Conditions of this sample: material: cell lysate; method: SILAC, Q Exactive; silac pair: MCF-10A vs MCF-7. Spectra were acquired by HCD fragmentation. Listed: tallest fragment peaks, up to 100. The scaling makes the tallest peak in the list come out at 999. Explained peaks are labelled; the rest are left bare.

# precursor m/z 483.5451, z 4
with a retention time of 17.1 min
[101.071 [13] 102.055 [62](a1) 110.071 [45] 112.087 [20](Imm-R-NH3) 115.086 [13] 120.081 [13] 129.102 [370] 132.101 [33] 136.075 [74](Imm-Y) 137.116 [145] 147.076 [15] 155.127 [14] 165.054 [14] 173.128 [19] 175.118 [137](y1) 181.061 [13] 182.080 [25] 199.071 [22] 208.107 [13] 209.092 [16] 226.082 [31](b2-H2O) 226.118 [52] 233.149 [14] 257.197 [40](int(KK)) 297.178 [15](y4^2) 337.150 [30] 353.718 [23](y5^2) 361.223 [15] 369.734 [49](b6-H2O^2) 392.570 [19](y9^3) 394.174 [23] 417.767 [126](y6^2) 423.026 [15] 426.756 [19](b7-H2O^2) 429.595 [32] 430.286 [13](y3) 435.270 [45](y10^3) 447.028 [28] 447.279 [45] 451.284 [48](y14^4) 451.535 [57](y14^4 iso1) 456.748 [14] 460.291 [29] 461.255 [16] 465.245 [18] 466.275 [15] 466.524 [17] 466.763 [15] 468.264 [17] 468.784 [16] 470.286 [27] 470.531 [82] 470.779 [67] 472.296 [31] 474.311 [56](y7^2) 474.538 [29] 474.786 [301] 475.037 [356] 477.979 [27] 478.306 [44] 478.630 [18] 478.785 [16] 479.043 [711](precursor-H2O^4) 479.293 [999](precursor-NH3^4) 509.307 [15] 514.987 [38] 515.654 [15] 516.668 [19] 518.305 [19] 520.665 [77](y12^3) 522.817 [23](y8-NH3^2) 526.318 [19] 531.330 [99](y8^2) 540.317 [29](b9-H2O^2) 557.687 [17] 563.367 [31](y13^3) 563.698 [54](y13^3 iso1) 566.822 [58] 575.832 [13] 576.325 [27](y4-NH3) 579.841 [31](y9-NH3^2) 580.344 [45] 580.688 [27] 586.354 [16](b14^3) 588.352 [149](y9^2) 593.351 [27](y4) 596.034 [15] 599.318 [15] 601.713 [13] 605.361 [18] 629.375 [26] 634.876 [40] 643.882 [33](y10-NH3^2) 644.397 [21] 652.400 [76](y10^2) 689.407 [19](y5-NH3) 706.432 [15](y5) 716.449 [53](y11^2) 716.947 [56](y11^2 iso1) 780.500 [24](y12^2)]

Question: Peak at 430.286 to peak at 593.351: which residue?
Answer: Gap of 163.065 observed, consistent with residue mass 163.063 for tyrosine (Y).

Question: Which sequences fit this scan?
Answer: ENKKKKNNIKLYVRR
Est. probability: 99%
Close rivals: nothing close